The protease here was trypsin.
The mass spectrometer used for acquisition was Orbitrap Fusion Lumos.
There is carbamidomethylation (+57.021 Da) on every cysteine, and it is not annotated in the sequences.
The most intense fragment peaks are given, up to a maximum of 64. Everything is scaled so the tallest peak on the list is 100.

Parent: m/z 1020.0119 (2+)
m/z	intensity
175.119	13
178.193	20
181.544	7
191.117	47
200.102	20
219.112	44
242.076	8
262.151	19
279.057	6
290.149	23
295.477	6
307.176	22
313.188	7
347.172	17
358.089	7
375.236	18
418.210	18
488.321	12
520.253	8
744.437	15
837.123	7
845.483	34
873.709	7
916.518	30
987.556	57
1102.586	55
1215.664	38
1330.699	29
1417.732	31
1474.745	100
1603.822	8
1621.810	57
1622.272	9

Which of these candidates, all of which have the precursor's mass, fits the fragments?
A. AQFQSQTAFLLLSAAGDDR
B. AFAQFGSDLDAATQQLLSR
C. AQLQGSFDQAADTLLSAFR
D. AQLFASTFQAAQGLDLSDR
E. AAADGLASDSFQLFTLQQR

Candidate B.

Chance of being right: 99%
What each peak is:
* 175.119 = y1
* 262.151 = y2
* 375.236 = y3
* 488.321 = y4
* 744.437 = y6
* 845.483 = y7
* 916.518 = y8
* 987.556 = y9
* 1102.586 = y10
* 1215.664 = y11
* 1330.699 = y12
* 1417.732 = y13
* 1474.745 = y14
* 1621.810 = y15
* 219.112 = b2
* 290.149 = b3
* 418.210 = b4
* 1603.822 = y15-H2O
* 191.117 = a2
* 200.102 = int(AQ)
* 347.172 = int(FAQ)